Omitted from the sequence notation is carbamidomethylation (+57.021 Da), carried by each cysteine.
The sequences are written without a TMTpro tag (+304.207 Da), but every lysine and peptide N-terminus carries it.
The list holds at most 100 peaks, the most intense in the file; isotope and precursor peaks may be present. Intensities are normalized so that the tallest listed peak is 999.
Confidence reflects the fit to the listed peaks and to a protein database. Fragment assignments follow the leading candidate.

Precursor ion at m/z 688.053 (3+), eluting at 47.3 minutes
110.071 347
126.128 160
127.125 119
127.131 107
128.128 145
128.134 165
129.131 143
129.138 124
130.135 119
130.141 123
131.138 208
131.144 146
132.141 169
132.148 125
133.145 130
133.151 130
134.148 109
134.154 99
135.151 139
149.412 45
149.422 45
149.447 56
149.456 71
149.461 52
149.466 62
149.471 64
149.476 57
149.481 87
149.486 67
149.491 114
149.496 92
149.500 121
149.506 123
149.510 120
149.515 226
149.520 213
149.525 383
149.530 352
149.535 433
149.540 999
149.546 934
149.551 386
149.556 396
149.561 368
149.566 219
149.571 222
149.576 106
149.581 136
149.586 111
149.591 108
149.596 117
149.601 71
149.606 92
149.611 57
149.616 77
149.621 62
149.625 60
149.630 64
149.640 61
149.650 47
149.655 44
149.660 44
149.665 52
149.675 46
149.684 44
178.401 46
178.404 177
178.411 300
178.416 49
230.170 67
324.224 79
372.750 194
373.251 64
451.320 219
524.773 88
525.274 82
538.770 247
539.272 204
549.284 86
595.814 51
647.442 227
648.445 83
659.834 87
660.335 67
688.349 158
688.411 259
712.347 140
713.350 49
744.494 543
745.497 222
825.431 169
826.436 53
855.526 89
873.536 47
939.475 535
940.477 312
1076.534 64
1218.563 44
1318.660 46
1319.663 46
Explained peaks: 451.320 is y1; 647.442 is y3; 324.224 is y3^2+; 744.494 is y4; 372.750 is y4^2+; 873.536 is y5; 549.284 is b2; 712.347 is b3; 825.431 is b4; 939.475 is b5; 1076.534 is b6; 538.770 is b6^2+; 1318.660 is b8; 659.834 is b8^2+; 855.526 is y5-H2O; 110.071 is imm(H); 126.128 is tag reporter; 127.125 is tag reporter; 127.131 is tag reporter; 128.128 is tag reporter; 128.134 is tag reporter; 129.131 is tag reporter; 129.138 is tag reporter; 130.135 is tag reporter; 130.141 is tag reporter; 131.138 is tag reporter; 131.144 is tag reporter; 132.141 is tag reporter; 132.148 is tag reporter; 133.145 is tag reporter; 133.151 is tag reporter; 134.148 is tag reporter; 134.154 is tag reporter; 135.151 is tag reporter; 373.251 is y4^2+ iso1; 539.272 is b6^2+ iso1; 648.445 is y3 iso1; 660.335 is b8^2+ iso1; 713.350 is b3 iso1; 745.497 is y4 iso1; 826.436 is b4 iso1; 940.477 is b5 iso1; 1319.663 is b8 iso1
Top hit: EDYLNHLEPPVK
Probability: 0.99
Other contenders: none in contention
Modifications: only the fixed ones
Elemental formula: C82[13C]14H150N18[15N]4O27
Share of listed intensity explained: 43%
Backbone bonds with an ion: 9 of 11
Taxon: Homo sapiens
Stretches of unproven order: E1-D2, P10-V11

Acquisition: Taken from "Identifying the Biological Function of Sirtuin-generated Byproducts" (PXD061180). The sample analysed here came from Homo sapiens. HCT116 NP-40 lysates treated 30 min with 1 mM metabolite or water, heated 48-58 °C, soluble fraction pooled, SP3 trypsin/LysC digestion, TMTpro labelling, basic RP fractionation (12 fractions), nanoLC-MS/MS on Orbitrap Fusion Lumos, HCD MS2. Experimental condition: strain: HCT116; material: cell lysate; extract: soluble fraction after 48-58 °C heat gradient; multiplexed treatments: water control, O-acetyl-ADP-ribose, ADP-ribose, nicotinamide, NAD, AMP (1 mM each). Enzymatic digestion was performed using trypsin. Recorded with HCD fragmentation (instrument: Orbitrap Fusion Lumos).